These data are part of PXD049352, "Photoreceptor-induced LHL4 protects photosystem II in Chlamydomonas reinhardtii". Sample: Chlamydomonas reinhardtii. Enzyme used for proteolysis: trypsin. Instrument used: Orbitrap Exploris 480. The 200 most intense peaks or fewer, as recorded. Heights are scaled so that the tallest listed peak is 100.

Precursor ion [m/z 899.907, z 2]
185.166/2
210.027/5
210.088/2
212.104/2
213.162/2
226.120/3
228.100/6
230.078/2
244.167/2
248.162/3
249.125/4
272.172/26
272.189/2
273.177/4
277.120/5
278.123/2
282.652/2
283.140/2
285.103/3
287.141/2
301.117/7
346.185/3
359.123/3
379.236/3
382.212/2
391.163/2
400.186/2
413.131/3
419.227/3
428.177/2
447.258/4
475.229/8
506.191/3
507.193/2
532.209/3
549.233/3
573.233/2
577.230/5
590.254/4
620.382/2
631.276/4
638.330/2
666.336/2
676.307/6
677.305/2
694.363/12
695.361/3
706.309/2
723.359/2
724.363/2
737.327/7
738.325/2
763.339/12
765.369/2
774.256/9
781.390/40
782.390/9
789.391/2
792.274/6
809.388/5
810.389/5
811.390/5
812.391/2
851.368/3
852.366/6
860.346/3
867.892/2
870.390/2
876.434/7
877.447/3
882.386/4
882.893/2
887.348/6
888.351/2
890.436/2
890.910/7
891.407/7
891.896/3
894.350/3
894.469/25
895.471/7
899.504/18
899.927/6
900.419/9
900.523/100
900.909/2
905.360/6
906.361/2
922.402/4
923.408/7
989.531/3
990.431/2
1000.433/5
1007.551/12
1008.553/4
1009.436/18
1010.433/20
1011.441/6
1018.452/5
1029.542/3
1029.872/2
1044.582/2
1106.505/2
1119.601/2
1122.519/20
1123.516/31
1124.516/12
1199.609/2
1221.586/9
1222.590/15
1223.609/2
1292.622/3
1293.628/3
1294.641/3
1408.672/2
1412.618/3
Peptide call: FENDAVLSADFDEGNR 0.90
Modifications: none | Formula: C76H111N21O30 | Calculated monoisotopic mass: 1797.7806 Da | Cleavages seen: 12 of 15 | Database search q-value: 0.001 | From protein: Ferroxidase-like protein (FOX1, Q8LL91) | Protein positions: 1027-1042 | Precursor neutral mass: 1797.799 Da
Annotated peaks:
1123.516: y10
1010.433: y9
1222.590: y11
1124.516: y10 M+1
475.229: y4
891.407: prec-H2O^2 M+1
923.408: y8
876.434: b8
301.117: internal NDA
737.327: y6
890.910: prec-H2O^2
852.366: y7
905.360: y8-H2O
1011.441: y9 M+1
676.307: b6
277.120: b2
577.230: b5
590.254: y5
249.125: a2
506.191: b4
359.123: internal END
549.233: a5
346.185: y3
1294.641: y12 M+1
1293.628: y12
906.361: y8-H2O M+1
278.123: b2 M+1
1408.672: y13
738.325: y6 M+1
1106.505: y10-NH3
677.305: b6 M+1
400.186: internal NDAV
573.233: y5-NH3
391.163: b3
789.391: b7